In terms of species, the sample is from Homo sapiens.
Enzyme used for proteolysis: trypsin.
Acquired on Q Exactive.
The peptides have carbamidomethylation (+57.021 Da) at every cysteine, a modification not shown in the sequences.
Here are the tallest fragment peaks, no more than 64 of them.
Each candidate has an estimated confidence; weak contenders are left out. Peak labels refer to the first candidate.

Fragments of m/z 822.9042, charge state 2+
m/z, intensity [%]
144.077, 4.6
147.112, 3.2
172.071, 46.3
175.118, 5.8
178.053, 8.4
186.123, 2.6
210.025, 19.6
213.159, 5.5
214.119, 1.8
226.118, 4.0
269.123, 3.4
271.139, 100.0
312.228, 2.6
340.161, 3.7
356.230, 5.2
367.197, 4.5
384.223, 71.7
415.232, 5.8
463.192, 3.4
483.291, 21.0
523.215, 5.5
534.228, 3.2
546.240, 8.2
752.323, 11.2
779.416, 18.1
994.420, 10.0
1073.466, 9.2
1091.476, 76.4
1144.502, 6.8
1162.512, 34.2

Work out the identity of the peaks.
147.11 y_1 | 523.22 y_4 | 752.32 y_7 | 994.42 y_10 | 1091.48 y_11 | 546.24 y_11²⁺ | 1162.51 y_12 | 172.07 b_1 | 271.14 b_2 | 384.22 b_3 | 483.29 b_4 | 1073.47 y_11-H2O | 1144.50 y_12-H2O | 367.20 b_3-NH3 | 144.08 a_1 | 356.23 a_3 | 213.16 internal VL | 226.12 internal APG | 269.12 internal PGN | 312.23 internal VLV | 340.16 internal APGN

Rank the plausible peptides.
[+43.0058]-QVLVAPGNAGTACSEK
How sure: 90%

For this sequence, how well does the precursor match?
m/z (calc) = 822.9041; error = +0.1 ppm.

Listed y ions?
y1, y4, y7, y10, y11 and y12.

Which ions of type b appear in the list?
b1, b2, b3 and b4.

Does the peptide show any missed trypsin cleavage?
Missed sites: 0.